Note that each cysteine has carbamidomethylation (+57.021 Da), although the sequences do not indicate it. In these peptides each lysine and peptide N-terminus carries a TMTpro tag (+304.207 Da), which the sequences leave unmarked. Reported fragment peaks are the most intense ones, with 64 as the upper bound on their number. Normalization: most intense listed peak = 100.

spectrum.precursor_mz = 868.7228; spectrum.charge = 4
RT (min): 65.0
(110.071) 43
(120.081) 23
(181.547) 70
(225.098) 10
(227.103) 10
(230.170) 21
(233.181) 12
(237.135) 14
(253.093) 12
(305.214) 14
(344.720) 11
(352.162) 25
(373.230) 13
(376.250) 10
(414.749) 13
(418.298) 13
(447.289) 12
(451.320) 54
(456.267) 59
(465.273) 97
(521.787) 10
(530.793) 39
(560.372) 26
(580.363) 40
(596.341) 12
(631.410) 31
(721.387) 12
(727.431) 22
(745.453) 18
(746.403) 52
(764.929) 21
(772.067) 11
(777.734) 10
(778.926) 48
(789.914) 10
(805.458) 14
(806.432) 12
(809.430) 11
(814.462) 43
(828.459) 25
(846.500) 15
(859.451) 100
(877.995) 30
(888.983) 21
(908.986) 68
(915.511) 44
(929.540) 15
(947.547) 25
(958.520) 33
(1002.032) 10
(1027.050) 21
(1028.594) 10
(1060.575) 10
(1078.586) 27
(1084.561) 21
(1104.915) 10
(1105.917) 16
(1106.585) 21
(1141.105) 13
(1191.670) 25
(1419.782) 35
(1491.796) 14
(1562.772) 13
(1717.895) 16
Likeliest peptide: AALAGGTTMIIDHVVPEPGSSLLTSFEK with a sodium ion in place of a proton (+21.982 Da) (unlocalised) [strong]
Measured neutral mass: 3470.862 Da
What each peak is: 110.071: H immonium; 120.081: F immonium; 225.098: int. DH-CO; 237.135: int. HV; 253.093: int. DH; 305.214: whole tag; 352.162: int. DHV; 376.250: b_1; 447.289: b_2; 451.320: y_1; 560.372: b_3; 580.363: y_2; 631.410: b_4; 727.431: y_3; 745.453: b_6; 778.926: b_13(2+); 814.462: y_4; 828.459: b_14(2+); 846.500: b_7; 859.451: y_13(2+); 877.995: b_15(2+); 908.986: y_14(2+); 915.511: y_5; 929.540: b_8-H2O; 947.547: b_8; 958.520: y_15(2+); 1002.032: b_17(2+); 1027.050: y_16(2+); 1028.594: y_6; 1060.575: b_9-H2O; 1078.586: b_9; 1084.561: y_17(2+); 1141.105: y_18(2+); 1191.670: b_10; 1419.782: b_12; 1717.895: y_13

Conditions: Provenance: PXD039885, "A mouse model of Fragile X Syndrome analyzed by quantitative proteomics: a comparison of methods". Source species: Mus musculus. Conditions of this sample: material: cerebellum; tmt mix: wild type and Fmr1 knockout. Cleaved with trypsin. The fragmentation method was HCD, and the measurements were made on Orbitrap Eclipse.